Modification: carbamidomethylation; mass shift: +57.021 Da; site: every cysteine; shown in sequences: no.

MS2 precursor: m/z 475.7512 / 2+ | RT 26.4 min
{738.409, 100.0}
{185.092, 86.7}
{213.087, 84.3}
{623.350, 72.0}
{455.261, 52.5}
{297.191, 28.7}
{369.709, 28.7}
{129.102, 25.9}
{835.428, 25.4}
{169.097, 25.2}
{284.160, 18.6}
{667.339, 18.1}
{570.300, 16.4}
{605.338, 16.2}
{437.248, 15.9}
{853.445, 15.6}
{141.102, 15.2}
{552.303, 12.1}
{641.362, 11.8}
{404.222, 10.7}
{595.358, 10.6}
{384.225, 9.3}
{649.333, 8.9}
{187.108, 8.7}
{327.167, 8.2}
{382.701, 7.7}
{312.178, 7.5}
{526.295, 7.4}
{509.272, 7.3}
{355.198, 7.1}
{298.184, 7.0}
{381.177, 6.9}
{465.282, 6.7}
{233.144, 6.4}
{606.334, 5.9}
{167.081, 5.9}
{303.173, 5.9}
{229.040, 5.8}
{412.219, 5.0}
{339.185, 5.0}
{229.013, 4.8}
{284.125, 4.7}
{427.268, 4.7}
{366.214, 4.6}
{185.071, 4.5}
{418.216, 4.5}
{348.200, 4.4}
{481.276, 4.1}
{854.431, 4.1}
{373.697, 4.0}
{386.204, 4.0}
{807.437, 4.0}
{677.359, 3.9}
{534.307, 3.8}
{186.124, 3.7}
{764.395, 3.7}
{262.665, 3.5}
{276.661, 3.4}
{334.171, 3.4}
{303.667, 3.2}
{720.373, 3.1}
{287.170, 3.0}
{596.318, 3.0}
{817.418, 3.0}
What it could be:
1) PDPAKSAPAP (0.99)
Modifications: none | Formula: C42H67N11O14 | Bond coverage: 9 of 9 | Observed mass: 949.488 Da | Stretches of unproven order: none
Peak annotations:
{738.409, 100.0} "y8"
{185.092, 86.7} "a2"
{213.087, 84.3} "b2"
{623.350, 72.0} "y7-H2O"
{455.261, 52.5} "internal PAKSA"
{297.191, 28.7} "internal PAK"
{369.709, 28.7} "y8++"
{129.102, 25.9} "none"
{835.428, 25.4} "b9"
{169.097, 25.2} "y2-H2O"
{284.160, 18.6} "y3"
{667.339, 18.1} "b7"
{570.300, 16.4} "none"
{605.338, 16.2} "none"
{437.248, 15.9} "none"
{853.445, 15.6} "y9"
{141.102, 15.2} "none"
{552.303, 12.1} "y6-H2O"
{641.362, 11.8} "y7"
{404.222, 10.7} "none"
{595.358, 10.6} "none"
{384.225, 9.3} "internal PAKS"
{649.333, 8.9} "b7-H2O"
{187.108, 8.7} "y2"
{327.167, 8.2} "internal SAPA"
{382.701, 7.7} "b8++"
{312.178, 7.5} "y7-H2O++"
{526.295, 7.4} "none"
{509.272, 7.3} "b5"
{355.198, 7.1} "y4"
{298.184, 7.0} "none"
{381.177, 6.9} "b4"
{465.282, 6.7} "none"
{233.144, 6.4} "none"
{606.334, 5.9} "none"
{167.081, 5.9} "none"
{303.173, 5.9} "none"
{229.040, 5.8} "none"
{412.219, 5.0} "internal DPAK"
{339.185, 5.0} "none"
{229.013, 4.8} "none"
{284.125, 4.7} "internal DPA"
{427.268, 4.7} "none"
{366.214, 4.6} "none"
{185.071, 4.5} "none"
{418.216, 4.5} "b9++"
{348.200, 4.4} "none"
{481.276, 4.1} "a5"
{854.431, 4.1} "none"
{373.697, 4.0} "b8-H2O++"
{386.204, 4.0} "none"
{807.437, 4.0} "a9"
{677.359, 3.9} "none"
{534.307, 3.8} "none"
{186.124, 3.7} "none"
{764.395, 3.7} "b8"
{262.665, 3.5} "none"
{276.661, 3.4} "y6-H2O++"
{334.171, 3.4} "b7++"
{303.667, 3.2} "none"
{720.373, 3.1} "none"
{287.170, 3.0} "internal AKS"
{596.318, 3.0} "none"
{817.418, 3.0} "b9-H2O"

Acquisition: Taxon: Homo sapiens. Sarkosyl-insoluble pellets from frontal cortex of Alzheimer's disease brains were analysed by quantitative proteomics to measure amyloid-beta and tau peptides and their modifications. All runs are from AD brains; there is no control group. The sample: material: frontal cortex; clinical group: Alzheimer's disease. The protease used was Lys-N. The instrument in this experiment was Orbitrap Eclipse; ions were fragmented by HCD.